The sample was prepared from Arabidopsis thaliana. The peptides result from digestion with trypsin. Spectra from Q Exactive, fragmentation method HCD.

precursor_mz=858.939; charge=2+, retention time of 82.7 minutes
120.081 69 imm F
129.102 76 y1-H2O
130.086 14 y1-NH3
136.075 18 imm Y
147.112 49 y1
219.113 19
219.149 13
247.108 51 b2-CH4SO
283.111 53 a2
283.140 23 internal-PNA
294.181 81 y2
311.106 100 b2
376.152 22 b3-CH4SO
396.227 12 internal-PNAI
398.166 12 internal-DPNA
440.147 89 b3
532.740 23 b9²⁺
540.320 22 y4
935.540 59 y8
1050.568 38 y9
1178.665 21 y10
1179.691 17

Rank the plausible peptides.
M(+15.99)YEVKDPNAIFVFK
Certainty: almost certain